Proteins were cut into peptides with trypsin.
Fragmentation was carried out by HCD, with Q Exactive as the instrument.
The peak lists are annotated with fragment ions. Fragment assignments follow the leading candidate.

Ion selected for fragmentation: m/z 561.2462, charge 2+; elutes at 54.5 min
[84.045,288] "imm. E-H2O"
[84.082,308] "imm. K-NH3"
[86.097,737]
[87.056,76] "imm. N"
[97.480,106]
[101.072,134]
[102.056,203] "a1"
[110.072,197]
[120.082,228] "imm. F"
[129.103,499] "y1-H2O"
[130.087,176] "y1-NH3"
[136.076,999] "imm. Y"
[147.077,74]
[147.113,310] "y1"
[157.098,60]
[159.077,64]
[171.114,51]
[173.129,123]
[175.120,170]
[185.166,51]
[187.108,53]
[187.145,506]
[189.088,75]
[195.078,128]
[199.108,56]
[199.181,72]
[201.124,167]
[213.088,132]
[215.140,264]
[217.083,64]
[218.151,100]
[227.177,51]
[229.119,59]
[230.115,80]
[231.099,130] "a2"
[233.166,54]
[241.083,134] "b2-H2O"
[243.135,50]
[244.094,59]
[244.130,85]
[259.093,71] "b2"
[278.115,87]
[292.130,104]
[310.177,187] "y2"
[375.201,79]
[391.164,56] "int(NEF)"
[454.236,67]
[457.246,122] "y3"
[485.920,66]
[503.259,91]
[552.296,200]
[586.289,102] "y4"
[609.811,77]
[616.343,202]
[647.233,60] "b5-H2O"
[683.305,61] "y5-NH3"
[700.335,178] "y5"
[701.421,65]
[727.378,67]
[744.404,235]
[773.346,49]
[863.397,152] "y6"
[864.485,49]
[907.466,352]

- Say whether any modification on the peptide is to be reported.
  No, nothing to report.

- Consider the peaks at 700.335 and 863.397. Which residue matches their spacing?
  Gap: 163.062 | Match: tyrosine (Y) | Residue mass: 163.063

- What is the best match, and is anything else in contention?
  EEYNEFYK
Confidence: 99%

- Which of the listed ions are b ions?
  b2.

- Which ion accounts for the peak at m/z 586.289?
  m/z 586.289 is labelled y4, which refers to the last 4 residues (EFYK), charge 1+.

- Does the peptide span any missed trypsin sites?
  None present.

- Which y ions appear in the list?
  y1, y2, y3, y4, y5 and y6.